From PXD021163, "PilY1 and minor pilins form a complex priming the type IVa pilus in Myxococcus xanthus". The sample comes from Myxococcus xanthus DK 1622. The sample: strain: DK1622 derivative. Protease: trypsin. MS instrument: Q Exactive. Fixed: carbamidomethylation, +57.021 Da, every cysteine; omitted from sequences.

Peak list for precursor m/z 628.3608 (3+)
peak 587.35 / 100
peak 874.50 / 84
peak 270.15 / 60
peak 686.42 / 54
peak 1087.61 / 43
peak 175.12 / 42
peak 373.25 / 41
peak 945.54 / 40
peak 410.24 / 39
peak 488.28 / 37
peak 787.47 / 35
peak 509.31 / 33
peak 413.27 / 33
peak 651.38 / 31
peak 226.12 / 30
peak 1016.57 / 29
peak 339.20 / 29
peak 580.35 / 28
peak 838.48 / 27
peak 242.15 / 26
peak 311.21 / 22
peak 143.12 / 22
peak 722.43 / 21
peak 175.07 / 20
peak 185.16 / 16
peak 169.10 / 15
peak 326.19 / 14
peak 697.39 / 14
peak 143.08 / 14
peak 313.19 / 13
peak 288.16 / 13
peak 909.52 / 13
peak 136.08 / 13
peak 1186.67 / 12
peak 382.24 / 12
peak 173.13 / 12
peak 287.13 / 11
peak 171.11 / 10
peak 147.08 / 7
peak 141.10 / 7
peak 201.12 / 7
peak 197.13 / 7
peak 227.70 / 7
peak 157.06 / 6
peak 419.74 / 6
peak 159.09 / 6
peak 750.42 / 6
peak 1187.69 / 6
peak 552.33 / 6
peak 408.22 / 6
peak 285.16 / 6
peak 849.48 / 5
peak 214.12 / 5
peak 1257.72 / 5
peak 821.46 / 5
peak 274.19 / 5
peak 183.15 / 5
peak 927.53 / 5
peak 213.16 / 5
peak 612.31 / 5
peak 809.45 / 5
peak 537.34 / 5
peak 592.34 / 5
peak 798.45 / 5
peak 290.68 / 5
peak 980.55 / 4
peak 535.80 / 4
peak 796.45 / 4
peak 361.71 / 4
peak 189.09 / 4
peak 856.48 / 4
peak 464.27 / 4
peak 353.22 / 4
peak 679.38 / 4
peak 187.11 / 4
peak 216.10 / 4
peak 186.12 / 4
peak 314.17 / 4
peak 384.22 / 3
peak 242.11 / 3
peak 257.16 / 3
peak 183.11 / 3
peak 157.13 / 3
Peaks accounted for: {"141.10": "int. PA-CO", "143.08": "int. AA", "143.12": "int. GL-CO", "147.08": "a2", "157.06": "b2-H2O", "169.10": "int. PA", "171.11": "int. GL", "173.13": "int. SL-CO", "175.07": "b2", "175.12": "y1", "183.11": "int. SL-H2O", "189.09": "int. ST", "201.12": "int. SL", "214.12": "int. AAA", "226.12": "int. PAG", "242.15": "int. AGL", "257.16": "y2-NH3", "270.15": "b3-H2O", "274.19": "y2", "288.16": "b3", "313.19": "int. AGLA", "314.17": "int. VVD", "339.20": "int. LPAG", "373.25": "y3", "410.24": "int. PAGLA", "464.27": "y9-H2O++", "488.28": "y4", "509.31": "int. PAGLAV", "535.80": "y11-NH3++", "587.35": "y5", "679.38": "b8-H2O", "686.42": "y6", "697.39": "b8", "787.47": "y7", "796.45": "b9", "798.45": "y17++", "849.48": "b10-H2O", "856.48": "y8-H2O", "874.50": "y8", "927.53": "y9-H2O", "945.54": "y9", "1016.57": "y10", "1087.61": "y11", "1186.67": "y12", "1257.72": "y13"}
Top candidate: SSLPAGLAVAAASTVVDVVR
Match probability: 0.99
Matched intensity: 72%
Cleavages seen: 15 of 19
From protein: Conserved domain protein (MXAN_6904, Q1CX55)
Position in protein: 352-371
Neutral mass: 1882.061 Da
Stretches of unproven order: P4-L7